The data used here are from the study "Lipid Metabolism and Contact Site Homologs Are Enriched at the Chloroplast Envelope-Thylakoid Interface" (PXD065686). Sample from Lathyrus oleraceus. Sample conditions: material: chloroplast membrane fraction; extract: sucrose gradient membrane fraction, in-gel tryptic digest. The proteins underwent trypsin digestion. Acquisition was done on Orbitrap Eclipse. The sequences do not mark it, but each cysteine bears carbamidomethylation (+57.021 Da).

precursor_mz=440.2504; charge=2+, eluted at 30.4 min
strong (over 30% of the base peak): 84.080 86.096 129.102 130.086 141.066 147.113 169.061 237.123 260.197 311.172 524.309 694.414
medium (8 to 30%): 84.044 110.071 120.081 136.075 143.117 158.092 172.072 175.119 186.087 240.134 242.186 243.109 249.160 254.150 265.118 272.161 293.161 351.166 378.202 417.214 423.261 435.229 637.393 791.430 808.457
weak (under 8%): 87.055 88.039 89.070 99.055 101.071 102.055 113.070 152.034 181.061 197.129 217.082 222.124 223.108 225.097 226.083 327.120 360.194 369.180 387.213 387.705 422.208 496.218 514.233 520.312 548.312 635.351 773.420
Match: ANGITYLK
Confidence: 0.99
PTMs: none
Elemental formula: C40H66N10O12
Monoisotopic mass: 878.4862 Da
Mass error: +0.1 ppm
Explained intensity: 66%
Cleavages seen: 7 of 7
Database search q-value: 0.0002
Source protein: Clp R domain-containing protein (KIW84_013161, A0A9D5BJM7)
Taxon: Pisum sativum
Assigned peaks: {"immonium K-NH3": 84.080, "immonium L/I": 86.096, "immonium N": 87.055, "y1-H2O": 129.102, "y1-NH3": 130.086, "immonium Y": 136.075, "y1": 147.113, "a2": 158.092, "b2-NH3": 169.061, "int(NG)": 172.072, "b2": 186.087, "b3-H2O": 225.097, "b3-NH3": 226.083, "int(TY-CO)": 237.123, "y2-H2O": 242.186, "b3": 243.109, "int(GIT-H2O)": 254.150, "y2": 260.197, "int(TY)": 265.118, "int(GIT)": 272.161, "int(ITY-H2O)": 360.194, "int(ITY)": 378.202, "y3": 423.261, "y4": 524.309, "y5": 637.393, "y6": 694.414, "y7-NH3": 791.430, "y7": 808.457}